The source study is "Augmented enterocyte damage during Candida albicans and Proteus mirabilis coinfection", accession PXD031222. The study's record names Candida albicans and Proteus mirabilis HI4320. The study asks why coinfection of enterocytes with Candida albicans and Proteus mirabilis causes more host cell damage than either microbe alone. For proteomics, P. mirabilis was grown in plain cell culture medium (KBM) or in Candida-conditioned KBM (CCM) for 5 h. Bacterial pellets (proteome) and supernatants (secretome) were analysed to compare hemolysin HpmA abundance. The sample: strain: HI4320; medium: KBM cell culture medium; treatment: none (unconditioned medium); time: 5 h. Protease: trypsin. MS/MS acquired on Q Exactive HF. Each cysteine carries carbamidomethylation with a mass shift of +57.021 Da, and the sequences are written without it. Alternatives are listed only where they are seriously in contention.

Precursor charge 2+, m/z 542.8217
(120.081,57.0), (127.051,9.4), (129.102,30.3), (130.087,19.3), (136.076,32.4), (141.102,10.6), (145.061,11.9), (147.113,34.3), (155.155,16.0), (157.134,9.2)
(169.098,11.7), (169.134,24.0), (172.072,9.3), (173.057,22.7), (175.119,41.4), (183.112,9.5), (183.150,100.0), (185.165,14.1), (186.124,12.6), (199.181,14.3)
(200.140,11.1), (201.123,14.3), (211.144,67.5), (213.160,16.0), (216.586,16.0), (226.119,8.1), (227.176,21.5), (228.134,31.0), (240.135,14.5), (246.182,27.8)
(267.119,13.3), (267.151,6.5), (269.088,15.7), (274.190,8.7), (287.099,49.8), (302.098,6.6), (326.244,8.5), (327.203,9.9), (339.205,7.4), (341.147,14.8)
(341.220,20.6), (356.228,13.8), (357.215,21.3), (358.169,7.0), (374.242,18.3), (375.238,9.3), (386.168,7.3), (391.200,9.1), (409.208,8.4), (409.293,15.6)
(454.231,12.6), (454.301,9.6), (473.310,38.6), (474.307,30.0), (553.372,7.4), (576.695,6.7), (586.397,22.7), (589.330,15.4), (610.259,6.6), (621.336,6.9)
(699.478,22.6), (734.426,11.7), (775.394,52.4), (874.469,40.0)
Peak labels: 129.102 -> y1-H2O; 130.087 -> y1-NH3; 145.061 -> a2; 147.113 -> y1; 173.057 -> b2; 246.182 -> y2; 269.088 -> b3-H2O; 287.099 -> b3; 326.244 -> internal-VLI; 327.203 -> internal-NVL; 341.220 -> internal-IVQ; 356.228 -> y3-H2O; 357.215 -> y3-NH3; 374.242 -> y3; 386.168 -> b4; 454.301 -> internal-LIVQ; 473.310 -> y4; 586.397 -> y5; 699.478 -> y6
Matches:
#1 DGNVLIVQVK	near certain
Modified residues: none; Chemical formula: C48H85N13O15; Monoisotopic mass: 1083.6288 Da; Explained intensity: 32%; Bond coverage: 8 of 9; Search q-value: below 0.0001; Neutral mass: 1083.629 Da; Stretches of unproven order: D1-G2